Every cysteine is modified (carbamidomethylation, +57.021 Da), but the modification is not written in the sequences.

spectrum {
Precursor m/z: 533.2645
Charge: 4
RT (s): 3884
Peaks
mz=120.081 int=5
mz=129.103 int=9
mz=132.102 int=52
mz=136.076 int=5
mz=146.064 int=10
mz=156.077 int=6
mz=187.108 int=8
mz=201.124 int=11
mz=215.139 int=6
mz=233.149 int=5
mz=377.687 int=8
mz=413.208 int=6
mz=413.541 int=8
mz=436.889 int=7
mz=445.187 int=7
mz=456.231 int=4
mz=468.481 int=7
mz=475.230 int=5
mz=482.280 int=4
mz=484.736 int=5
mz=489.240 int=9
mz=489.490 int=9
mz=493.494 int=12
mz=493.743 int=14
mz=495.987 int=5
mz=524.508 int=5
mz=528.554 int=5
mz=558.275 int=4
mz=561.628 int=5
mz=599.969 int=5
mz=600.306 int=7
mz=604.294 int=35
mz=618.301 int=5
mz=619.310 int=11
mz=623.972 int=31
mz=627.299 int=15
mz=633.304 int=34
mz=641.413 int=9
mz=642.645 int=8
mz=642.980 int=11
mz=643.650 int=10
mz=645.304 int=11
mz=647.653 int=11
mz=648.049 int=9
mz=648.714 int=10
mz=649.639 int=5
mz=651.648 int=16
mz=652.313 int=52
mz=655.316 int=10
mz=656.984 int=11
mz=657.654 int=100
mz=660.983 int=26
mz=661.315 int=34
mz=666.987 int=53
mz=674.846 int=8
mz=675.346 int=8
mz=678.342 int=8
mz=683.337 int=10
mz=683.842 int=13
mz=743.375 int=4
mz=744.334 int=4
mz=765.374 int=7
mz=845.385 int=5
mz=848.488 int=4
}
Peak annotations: 666.99 = b18+++; 132.10 = y1; 604.29 = b16+++; 661.32 = y6-NH3; 633.30 = b17+++; 627.30 = b5-H2O; 683.84 = b12++ isotope; 619.31 = b10++; 645.30 = b5; 683.34 = b12++; 146.06 = a1; 413.54 = b10+++ isotope; 675.35 = y13++ isotope; 678.34 = y6; 674.85 = y13++; 445.19 = b3; 765.37 = y7; 436.89 = b11+++; 215.14 = y2-H2O; 413.21 = b10+++; 233.15 = y2; 618.30 = y12++; 558.28 = b4; 743.38 = y14++
ID: [+42.0106]-MDRLSHLRGEAGSSRDSTL
ID confidence: 99%
Modifications: acetylation on the N-terminus; Chemical formula: C85H144N30O32S; Calculated mass: 2129.0284 Da; Mass error: +0.2 ppm; Order not fixed by the main ion series: M1-R3, R8-E10, S14-D16

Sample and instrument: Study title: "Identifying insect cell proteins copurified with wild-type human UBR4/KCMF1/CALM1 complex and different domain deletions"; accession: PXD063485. Source species: Trichoplusia ni. Recorded for this sample: strain: High Five cells; material: purified recombinant human UBR4/KCMF1/CALM1 complex with copurified insect proteins; extract: HisTrap affinity and size-exclusion purification. The proteins had been digested by Asp-N. Data were collected with HCD fragmentation on Orbitrap Exploris 480.